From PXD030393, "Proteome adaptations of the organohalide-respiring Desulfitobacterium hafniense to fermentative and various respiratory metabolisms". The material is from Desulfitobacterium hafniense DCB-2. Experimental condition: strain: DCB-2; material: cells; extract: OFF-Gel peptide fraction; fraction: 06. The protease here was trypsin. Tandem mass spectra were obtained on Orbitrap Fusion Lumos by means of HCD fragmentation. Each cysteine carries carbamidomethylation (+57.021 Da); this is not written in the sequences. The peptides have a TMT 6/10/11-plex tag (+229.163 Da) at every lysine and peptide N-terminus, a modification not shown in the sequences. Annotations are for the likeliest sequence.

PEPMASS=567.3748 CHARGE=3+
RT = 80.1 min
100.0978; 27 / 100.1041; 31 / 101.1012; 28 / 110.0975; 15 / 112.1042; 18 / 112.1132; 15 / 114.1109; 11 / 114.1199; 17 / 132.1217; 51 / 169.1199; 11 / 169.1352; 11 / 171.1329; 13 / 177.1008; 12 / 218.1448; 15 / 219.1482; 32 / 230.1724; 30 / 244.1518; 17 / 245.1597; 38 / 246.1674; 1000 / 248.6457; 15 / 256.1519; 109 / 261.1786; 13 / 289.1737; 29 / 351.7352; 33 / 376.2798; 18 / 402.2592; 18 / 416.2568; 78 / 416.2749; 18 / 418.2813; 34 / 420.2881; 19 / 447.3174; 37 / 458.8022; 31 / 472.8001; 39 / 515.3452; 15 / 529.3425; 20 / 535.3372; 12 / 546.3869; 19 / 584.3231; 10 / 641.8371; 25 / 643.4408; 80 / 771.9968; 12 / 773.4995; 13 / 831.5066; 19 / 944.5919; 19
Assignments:
  230.1724 tag ion
  351.7352 b2 2+
  376.2798 y1
  416.2568 b3 2+
  447.3174 y2
  472.8001 b4 2+
  529.3425 b5 2+
  546.3869 y3
  643.4408 y4
  831.5066 b3
  944.5919 b4
Assignment: KDEIIPVAK
Confidence in the match: 99%
Elemental formula: C70[13C]12H141N14[15N]3O20; Matched intensity: 18%; Bonds covered: 7 of 8; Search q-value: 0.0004; Protein's organism: Desulfitobacterium hafniense; Precursor neutral mass: 1699.103 Da; Order not fixed by the main ion series: K1-D2